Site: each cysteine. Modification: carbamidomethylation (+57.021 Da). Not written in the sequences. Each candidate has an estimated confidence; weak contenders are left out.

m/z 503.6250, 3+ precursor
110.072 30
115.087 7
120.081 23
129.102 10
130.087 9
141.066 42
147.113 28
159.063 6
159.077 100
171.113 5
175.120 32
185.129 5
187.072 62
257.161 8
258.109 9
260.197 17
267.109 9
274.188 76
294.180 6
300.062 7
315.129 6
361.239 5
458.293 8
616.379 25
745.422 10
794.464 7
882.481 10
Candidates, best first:
* ADAAGLRPWIPTLK (prob. 0.90)
Modifications: none | Chemical formula: C70H113N19O18 | Theoretical neutral mass: 1507.8511 Da | Mass error: +1.4 ppm | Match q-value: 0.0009 | Observed mass: 1507.853 Da | Order not fixed by the main ion series: A1-D2, A4-I10
Peak assignments: 129.102 -> y_1-H2O, 130.087 -> y_1-NH3, 147.113 -> y_1, 159.077 -> a_2, 171.113 -> int GL, 187.072 -> b_2, 258.109 -> b_3, 260.197 -> y_2, 361.239 -> y_3, 458.293 -> y_4
Looks chimeric with: DAQALEHELGSLAR [z=3] - 175.120 -> y_1, 315.129 -> b_3, 616.379 -> y_6, 745.422 -> y_7, 882.481 -> y_8

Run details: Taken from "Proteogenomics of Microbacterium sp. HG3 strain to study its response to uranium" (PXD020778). The sample material stems from Microbacterium sp. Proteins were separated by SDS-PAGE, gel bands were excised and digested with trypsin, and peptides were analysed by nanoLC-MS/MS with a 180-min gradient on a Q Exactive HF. The sample: strain: HG3. Protease for the digest: trypsin. The experiment used Q Exactive HF as its mass spectrometer.